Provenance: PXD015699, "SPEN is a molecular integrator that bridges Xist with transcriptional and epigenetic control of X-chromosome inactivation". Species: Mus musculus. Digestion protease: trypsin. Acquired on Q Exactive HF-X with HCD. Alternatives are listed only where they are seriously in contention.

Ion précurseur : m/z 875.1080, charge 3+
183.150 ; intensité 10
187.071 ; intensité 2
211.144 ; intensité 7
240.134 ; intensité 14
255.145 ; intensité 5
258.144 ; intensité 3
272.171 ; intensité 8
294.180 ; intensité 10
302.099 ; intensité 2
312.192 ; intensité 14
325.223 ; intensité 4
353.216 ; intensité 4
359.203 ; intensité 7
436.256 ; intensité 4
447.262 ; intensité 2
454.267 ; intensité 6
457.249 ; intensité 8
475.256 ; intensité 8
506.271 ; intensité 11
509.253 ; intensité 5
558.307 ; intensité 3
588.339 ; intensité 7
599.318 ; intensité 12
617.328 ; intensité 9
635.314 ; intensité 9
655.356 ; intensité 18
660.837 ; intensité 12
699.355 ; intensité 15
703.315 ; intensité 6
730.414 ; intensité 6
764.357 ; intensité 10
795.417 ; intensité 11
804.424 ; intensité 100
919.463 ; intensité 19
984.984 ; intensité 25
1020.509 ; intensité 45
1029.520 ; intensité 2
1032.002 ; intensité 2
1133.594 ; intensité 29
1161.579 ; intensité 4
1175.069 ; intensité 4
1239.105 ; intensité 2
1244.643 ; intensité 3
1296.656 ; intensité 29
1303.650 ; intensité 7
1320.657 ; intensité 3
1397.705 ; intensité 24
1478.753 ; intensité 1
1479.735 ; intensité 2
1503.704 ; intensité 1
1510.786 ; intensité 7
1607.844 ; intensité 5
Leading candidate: VPDRGGRPNEIEPPPPEMPPWQK [90%]
PTMs: none
Formula: C117H179N33O34S
Precursor error: +0.3 ppm
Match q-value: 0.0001
Order not shown by the fragments: V1-N9, E10-E12, P13-E17, P20-W21
Ion assignments: {"558.31": "y(4)", "655.36": "y(5)", "1303.65": "y(11)", "475.26": "b(9)(2+)", "1320.66": "b(12)", "660.84": "b(12)(2+)", "919.46": "b(17)(2+)", "984.98": "b(18)(2+)", "1175.07": "b(21)(2+)", "1239.11": "b(22)(2+)", "258.14": "y(2)-NH3"}
Likely co-fragmented peptide: AAPLTYIKQEEFSPR (2+), giving b(3) 240.13, y(2) 272.17, b(4) 353.22, y(3) 359.20, b(5) 454.27, y(4) 506.27, b(6) 617.33, y(5) 635.31, b(7) 730.41, y(6) 764.36, y(8) 1020.51, y(9) 1133.59, y(10) 1296.66, y(11) 1397.71, b(13) 1478.75, y(12) 1510.79, y(13) 1607.84